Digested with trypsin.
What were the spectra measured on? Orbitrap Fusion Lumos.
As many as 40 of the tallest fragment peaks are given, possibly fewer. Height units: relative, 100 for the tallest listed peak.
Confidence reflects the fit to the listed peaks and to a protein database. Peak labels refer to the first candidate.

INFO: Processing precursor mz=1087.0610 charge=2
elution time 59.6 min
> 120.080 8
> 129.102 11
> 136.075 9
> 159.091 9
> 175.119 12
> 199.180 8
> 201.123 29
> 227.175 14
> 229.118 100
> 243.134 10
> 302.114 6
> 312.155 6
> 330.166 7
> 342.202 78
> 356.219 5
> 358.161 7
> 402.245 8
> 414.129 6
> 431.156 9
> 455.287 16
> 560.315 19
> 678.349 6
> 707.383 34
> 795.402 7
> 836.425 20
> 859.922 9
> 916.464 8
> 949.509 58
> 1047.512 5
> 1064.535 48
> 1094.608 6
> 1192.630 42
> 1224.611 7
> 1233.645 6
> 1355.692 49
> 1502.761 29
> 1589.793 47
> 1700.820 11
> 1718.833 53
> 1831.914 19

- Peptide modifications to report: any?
  No, nothing to report.

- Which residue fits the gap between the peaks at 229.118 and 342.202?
  The difference is 113.084, which corresponds to leucine or isoleucine (L/I), residue mass 113.084.

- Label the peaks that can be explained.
  y1 +R 175.12
y4 +GGL 402.25
y6 +GT 560.32
y7 +F 707.38
y8 +E 836.43
y9 +L 949.51
y10 +D 1064.54
y11 +K 1192.63
y12 +Y 1355.69
y12++ 678.35
y13 +F 1502.76
y14 +S 1589.79
y14++ 795.40
y15 +E 1718.83
y15++ 859.92
y16 +I 1831.91
y16++ 916.46
b2 +DL 229.12
b3 +L 342.20
b4 +I 455.29
b10 1224.61
y10-NH3 1047.51
y15-H2O 1700.82
a2 201.12
int(LL-CO) 199.18
int(LL) 227.18
int(IE) 243.13
int(IES-H2O) 312.16
int(IES) 330.17
int(LIE) 356.22
int(DLE) 358.16
Imm-F 120.08
Imm-Y 136.08

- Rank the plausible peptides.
    DLLIESFYKDLEFGTGGLR (confidence 99%)

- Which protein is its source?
  Phosphoglucomutase (PIOMA14_II_0795, A0A0S3UPC1), residues 79 to 97 (shared; other genes: 9).

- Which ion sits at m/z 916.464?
  The peak at m/z 916.464 is y16++: the last 16 residues (IESFYKDLEFGTGGLR), charge 2+.